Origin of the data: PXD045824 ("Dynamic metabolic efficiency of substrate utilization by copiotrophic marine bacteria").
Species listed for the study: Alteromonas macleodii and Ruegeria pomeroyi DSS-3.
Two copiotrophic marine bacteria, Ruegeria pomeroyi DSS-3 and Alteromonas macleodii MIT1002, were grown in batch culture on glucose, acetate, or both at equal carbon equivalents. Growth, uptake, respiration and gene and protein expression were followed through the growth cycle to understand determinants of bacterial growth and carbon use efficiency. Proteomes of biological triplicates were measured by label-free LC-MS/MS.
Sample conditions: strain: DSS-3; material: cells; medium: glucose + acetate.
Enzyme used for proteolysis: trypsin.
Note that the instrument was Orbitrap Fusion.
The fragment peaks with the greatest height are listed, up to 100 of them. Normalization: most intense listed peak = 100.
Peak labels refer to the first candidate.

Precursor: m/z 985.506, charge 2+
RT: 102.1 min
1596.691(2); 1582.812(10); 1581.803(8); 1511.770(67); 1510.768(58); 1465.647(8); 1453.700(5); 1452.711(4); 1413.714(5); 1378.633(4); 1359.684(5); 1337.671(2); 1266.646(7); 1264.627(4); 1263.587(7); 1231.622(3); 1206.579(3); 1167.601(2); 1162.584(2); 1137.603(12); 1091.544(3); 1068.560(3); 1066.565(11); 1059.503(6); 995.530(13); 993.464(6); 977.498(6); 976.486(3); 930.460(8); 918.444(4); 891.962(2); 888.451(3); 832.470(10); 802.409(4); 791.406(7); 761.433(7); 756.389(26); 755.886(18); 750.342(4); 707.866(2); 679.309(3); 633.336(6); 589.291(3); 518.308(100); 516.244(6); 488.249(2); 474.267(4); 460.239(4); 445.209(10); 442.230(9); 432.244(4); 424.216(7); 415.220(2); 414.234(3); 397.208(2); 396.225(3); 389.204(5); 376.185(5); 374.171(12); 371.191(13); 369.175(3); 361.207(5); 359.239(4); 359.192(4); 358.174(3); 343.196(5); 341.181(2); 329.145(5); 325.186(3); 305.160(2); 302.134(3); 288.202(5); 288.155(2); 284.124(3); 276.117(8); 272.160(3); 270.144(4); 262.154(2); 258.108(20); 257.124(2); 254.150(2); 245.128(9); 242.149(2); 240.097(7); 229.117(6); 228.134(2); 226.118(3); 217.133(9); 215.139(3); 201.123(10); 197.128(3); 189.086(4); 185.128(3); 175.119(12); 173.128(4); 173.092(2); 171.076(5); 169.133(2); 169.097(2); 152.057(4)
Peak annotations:
ion	m/z
y1 +R	175.119
y4 +PVF	518.308
y5 +D	633.336
y6 +K	761.433
y7 +A	832.470
y8 +Y	995.530
y9 +A	1066.565
y10 +A	1137.603
y11 +E	1266.646
y12 +F	1413.714
y13 +P	1510.768
y13++	755.886
y14 +A	1581.803
y14++	791.406
b2 +TS	189.086
b3 +S	276.117
b4 +L	389.204
b5 +A	460.239
b13	1337.671
b14 +D	1452.711
y2-NH3	305.160
b2-H2O	171.076
b3-H2O	258.108
b4-H2O	371.191
b5-H2O	442.230
a4	361.207
a5	432.244
internal-AP	169.097
internal-PV-CO	169.133
internal-SL-CO	173.128
internal-LA	185.128
internal-PV	197.128
internal-SL	201.123
internal-PF-CO	217.133
internal-PF	245.128
internal-SLA-H2O	254.150
internal-SSL-H2O	270.144
internal-SLA	272.160
internal-SSL	288.155
internal-KDP	341.181
internal-SSLA	359.192
internal-PFE	374.171
internal-APFE	445.209
internal-PFEAA	516.244
internal-PFEAAY	679.309
y13++ M+1	756.389
y13 M+1	1511.770
y14 M+1	1582.812
Call: TSSLAPFEAAYAKDPVFR
Confidence in the match: almost certain, 99%
Mods: none; Elemental formula: C91H136N22O27; Explained intensity: 73%; Cleavages seen: 14 of 17; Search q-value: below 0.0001; Protein: Sulfite reductase, putative (SPO2634, Q5LQ62); Species: Ruegeria pomeroyi; Measured neutral mass: 1968.997 Da; Residues the ladder does not order: T1-S2, P15-F17